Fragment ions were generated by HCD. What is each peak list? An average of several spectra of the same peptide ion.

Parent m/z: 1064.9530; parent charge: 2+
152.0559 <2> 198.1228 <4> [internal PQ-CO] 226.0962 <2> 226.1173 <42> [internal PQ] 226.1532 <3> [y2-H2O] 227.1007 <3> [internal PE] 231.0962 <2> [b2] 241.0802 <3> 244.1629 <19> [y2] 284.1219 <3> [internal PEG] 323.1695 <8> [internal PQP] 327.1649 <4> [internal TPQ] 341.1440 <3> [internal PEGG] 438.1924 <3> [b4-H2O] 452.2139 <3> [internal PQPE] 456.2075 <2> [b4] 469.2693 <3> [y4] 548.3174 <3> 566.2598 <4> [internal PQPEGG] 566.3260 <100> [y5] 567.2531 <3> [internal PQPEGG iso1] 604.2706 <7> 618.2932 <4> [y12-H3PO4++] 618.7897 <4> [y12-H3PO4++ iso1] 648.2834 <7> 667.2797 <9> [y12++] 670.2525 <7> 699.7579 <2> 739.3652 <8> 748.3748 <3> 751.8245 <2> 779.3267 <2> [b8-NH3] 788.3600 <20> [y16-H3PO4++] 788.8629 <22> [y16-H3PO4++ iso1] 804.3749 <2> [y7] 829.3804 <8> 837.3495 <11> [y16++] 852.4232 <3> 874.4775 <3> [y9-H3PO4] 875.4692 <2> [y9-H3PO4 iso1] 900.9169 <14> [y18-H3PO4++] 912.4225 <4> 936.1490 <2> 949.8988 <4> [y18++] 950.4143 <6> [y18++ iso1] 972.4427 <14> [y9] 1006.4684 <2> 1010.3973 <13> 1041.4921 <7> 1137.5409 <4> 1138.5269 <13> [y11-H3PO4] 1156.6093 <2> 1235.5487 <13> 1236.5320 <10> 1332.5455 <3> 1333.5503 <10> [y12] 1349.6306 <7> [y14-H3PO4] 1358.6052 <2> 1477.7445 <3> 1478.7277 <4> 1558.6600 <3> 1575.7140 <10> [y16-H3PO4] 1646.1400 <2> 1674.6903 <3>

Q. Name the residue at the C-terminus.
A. K (lysine).

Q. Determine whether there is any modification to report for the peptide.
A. Yep: phosphorylation on S11 and phosphorylation on T15.

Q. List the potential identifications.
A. ETPQPEGGPPS[+79.9663]PAGT[+79.9663]PPQPK (99%)

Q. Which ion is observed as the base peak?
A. At m/z 566.3260 the ion is y5, which denotes the last 5 residues (PPQPK), charge 1+.